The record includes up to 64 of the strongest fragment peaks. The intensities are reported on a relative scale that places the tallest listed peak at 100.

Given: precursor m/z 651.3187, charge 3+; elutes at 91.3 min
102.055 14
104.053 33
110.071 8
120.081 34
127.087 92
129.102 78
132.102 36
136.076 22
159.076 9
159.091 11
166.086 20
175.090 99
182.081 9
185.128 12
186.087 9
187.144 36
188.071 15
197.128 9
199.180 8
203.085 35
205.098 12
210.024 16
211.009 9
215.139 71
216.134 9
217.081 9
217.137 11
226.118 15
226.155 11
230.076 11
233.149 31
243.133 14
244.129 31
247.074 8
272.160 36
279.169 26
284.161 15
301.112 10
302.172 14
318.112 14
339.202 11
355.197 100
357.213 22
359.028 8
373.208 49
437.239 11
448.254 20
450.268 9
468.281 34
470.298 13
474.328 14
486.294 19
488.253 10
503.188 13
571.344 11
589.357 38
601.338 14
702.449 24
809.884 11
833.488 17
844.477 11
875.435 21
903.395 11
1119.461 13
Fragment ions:
y(1) 132.102
y(2) 233.149
y(4) 474.328
y(5) 589.357
y(6) 702.449
y(7) 833.488
y(16)++ 875.435
b(2) 203.085
b(3) 318.112
b(5) 503.188
b(9) 903.395
b(11) 1119.461
y(2)-H2O 215.139
y(5)-H2O 571.344
a(2) 175.090
DNA internal 301.112
IDK internal 357.213
IDKL internal 470.298
MIDK internal 488.253
imm. E 102.055
imm. M 104.053
Best candidate: AMDNASKNASEMIDKLTL
Estimated confidence: 99%
Modifications: none
Share of listed intensity explained: 38%
Backbone bonds with an ion: 10 of 17
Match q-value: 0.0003
Protein match: ATP synthase F(1) complex subunit gamma, mitochondrial (ATP5F1C, P36542)
Observed mass: 1950.934 Da
Peptide ends: one end was not made by the enzyme
Order not fixed by the main ion series: A1-M2, N4-A5, S6-A9, S10-E11, K15-L16

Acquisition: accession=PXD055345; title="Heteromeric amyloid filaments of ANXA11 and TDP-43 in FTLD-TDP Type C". Source species: Homo sapiens. Experimental condition: material: prefrontal cortex, sarkosyl-insoluble filament extract; clinical group: FTLD-TDP type C; extract: sarkosyl-insoluble, chymotrypsin digest; fraction: 1. Cleavage enzyme: chymotrypsin. These are HCD spectra acquired on Q Exactive Plus.